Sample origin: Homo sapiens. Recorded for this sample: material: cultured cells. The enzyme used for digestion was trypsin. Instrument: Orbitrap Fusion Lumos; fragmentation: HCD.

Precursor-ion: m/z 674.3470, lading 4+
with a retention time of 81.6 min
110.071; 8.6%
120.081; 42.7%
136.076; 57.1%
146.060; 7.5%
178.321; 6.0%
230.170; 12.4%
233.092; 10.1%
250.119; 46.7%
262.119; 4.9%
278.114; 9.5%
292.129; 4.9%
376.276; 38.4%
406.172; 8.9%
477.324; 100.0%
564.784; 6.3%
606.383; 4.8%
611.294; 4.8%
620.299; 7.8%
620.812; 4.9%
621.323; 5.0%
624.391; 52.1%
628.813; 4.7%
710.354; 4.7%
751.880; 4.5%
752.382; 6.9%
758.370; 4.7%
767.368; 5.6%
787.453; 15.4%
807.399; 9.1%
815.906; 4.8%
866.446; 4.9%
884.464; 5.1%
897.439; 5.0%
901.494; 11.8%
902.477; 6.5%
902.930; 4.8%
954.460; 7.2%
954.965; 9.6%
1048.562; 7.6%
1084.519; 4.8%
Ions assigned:
y1 376.276
y2 477.324
y3 624.391
y4 787.453
y5 901.494
y6 1048.562
b2 278.114
b3 406.172
b8 1084.519
b12++ 767.368
b14++ 897.439
b15++ 954.460
y3-H2O 606.383
y5-NH3 884.464
b12-H2O++ 758.370
a2 250.119
internal-FN 262.119
internal-YQ 292.129
immonium H 110.071
immonium F 120.081
immonium Y 136.076
cleaved tag 230.170
b15++ isotope 954.965
Sequence: NYQFDFLRPQHSLFNYFTK(+229.16)
ID confidence: very strong
Elemental formula: C126[13C]4H181N30[15N]O32; Share of listed intensity explained: 82%; Cleavages seen: 10 of 18; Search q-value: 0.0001; Protein match: Splicing factor 3A subunit 1 (SF3A1, Q15459); Protein's organism: Homo sapiens